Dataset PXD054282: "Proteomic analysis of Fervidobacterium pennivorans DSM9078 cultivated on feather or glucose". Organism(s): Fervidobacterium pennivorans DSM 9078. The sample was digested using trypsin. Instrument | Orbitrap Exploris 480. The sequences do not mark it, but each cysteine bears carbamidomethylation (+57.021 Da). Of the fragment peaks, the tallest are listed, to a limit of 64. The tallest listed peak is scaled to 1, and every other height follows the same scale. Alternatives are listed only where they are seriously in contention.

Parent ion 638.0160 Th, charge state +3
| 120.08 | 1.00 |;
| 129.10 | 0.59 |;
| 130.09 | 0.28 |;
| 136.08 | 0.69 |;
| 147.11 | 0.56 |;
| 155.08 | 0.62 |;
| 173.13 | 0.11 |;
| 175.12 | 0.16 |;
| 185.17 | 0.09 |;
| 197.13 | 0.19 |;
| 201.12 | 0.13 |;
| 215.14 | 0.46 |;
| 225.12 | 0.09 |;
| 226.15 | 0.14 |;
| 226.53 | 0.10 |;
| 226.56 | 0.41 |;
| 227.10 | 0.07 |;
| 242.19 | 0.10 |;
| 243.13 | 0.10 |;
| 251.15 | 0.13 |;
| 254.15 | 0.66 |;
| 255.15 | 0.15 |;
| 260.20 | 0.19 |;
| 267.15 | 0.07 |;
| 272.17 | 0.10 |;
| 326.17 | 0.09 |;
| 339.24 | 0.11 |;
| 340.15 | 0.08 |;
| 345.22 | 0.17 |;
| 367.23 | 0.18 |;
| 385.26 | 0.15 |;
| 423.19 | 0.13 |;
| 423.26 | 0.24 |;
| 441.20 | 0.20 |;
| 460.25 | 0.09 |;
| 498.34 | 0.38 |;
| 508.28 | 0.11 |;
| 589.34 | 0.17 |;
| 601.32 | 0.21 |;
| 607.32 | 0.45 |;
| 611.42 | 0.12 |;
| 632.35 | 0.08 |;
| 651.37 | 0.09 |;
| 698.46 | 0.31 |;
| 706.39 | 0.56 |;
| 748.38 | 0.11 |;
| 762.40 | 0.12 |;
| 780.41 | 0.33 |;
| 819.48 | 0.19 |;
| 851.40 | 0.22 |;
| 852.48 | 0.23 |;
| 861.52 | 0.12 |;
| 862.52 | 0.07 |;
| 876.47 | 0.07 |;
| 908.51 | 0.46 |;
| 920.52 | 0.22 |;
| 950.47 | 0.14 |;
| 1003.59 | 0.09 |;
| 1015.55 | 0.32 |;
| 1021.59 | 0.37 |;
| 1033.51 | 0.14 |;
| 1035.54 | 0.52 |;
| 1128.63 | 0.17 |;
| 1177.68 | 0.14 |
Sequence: AVLHWDEVTYSIIIPR (99%)
Formula: C90H138N22O24
Error: +0.4 ppm
Matched intensity: 18%
Backbone bonds with an ion: 9 of 15
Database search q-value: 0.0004
Organism: Fervidobacterium pennivorans
Observed mass: 1911.026 Da
Order taken from the database: A1-E7
Peaks accounted for: y(1) (175.12); y(2) (272.17); y(3) (385.26); y(4) (498.34); y(5) (611.42); y(6) (698.46); y(7) (861.52); b(7) (851.40); b(8) (950.47); y(2)-NH3 (255.15); b(9)-H2O (1033.51); imm(Y) (136.08)